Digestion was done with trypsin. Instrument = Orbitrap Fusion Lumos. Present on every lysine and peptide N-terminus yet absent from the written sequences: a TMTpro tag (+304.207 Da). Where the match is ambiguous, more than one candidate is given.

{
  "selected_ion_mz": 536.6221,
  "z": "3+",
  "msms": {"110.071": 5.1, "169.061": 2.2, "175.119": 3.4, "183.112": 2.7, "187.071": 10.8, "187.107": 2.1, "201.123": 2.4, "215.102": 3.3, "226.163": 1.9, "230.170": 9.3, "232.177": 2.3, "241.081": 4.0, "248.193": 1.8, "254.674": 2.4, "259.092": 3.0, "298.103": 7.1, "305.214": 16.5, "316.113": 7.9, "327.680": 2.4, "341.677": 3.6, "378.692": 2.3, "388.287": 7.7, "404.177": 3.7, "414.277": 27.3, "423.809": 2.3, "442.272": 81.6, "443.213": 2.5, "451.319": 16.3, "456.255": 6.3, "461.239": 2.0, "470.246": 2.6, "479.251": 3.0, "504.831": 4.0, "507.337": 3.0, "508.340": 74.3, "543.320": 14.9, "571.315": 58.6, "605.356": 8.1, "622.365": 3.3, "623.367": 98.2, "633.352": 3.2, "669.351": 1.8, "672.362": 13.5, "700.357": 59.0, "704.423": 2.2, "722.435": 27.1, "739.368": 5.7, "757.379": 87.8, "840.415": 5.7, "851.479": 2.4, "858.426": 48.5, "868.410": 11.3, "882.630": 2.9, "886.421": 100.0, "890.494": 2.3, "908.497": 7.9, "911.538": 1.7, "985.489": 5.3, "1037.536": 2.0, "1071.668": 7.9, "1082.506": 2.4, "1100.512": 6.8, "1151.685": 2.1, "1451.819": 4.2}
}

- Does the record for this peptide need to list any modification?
  None.

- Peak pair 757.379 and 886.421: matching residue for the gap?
  A gap of 129.042 fits glutamate (E), residue mass 129.043.

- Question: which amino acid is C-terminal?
  Lysine (K).

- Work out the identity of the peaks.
  451.319 y1+; 226.163 y1++; 508.340 y2+; 254.674 y2++; 623.367 y3+; 722.435 y4+; 851.479 y5+; 908.497 y6+; 1037.536 y7+; 442.272 b1+; 571.315 b2+; 700.357 b3+; 757.379 b4+; 886.421 b5+; 985.489 b6+; 1100.512 b7+; 605.356 y3-H2O+; 704.423 y4-H2O+; 890.494 y6-H2O+; 341.677 b3-H2O++; 739.368 b4-H2O+; 868.410 b5-H2O+; 1082.506 b7-H2O+; 414.277 a1+; 543.320 a2+; 672.362 a3+; 858.426 a5+; 169.061 internal EG-H2O; 187.071 internal EG; 187.107 internal VD-CO; 215.102 internal VD; 241.081 internal EE-H2O; 259.092 internal EE; 298.103 internal EEG-H2O; 316.113 internal EEG; 110.071 Imm-H; 305.214 tag ion

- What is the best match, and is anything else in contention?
  HEEGEVDGK (prob. 99%)

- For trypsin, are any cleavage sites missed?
  No missed sites.

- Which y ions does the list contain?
  y1, y2, y3, y4, y5, y6 and y7.